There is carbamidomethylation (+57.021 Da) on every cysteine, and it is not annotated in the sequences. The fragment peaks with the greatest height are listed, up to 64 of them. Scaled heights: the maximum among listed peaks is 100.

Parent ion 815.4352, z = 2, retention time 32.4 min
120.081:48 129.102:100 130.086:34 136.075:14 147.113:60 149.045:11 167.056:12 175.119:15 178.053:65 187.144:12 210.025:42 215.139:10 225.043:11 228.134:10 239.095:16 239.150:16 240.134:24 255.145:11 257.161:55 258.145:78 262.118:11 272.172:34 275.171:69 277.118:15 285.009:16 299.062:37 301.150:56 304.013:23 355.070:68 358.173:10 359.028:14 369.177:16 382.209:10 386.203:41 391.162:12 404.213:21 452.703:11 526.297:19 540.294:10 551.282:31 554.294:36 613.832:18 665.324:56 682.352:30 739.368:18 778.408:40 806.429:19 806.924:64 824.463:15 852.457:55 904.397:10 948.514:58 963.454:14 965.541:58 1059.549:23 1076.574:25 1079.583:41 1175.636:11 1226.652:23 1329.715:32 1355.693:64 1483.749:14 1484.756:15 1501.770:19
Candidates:
- KGDGPVQGIINFEQK (prob. 0.99)
PTMs: none; Precursor mass error: +2.2 ppm; Intensity explained: 75%; Cleavages seen: 13 of 14; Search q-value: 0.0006; Organism: Homo sapiens; Neutral mass: 1628.856 Da; Peptide ends: one end was not made by the enzyme; Order not shown by the fragments: G2-D3
Annotation: 147.11 is y1 | 275.17 is y2 | 404.21 is y3 | 551.28 is y4 | 665.32 is y5 | 778.41 is y6 | 948.51 is y8 | 1076.57 is y9 | 1175.64 is y10 | 1329.72 is y12 | 1501.77 is y14 | 301.15 is b3 | 358.17 is b4 | 554.29 is b6 | 682.35 is b7 | 739.37 is b8 | 852.46 is b9 | 965.54 is b10 | 1079.58 is b11 | 540.29 is b11(2+) | 1226.65 is b12 | 613.83 is b12(2+) | 1355.69 is b13 | 1483.75 is b14 | 129.10 is y1-H2O | 130.09 is y1-NH3 | 257.16 is y2-H2O | 258.15 is y2-NH3 | 386.20 is y3-H2O | 1059.55 is y9-NH3 | 526.30 is a6 | 824.46 is a9 | 806.43 is p-H2O(2+) | 806.92 is p-NH3(2+) | 228.13 is int(VQ) | 262.12 is int(NF) | 277.12 is int(FE) | 369.18 is int(DGPV) | 382.21 is int(GPVQ) | 391.16 is int(NFE) | 120.08 is imm. F | 1484.76 is b14+i

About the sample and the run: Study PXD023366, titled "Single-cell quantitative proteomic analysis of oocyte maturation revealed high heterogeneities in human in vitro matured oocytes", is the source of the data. This sample is of Homo sapiens origin. Sample details: material: oocyte (single cell); time: germinal vesicle stage; treatment: none (immature). Digested with trypsin. Measured on Q Exactive HF (HCD).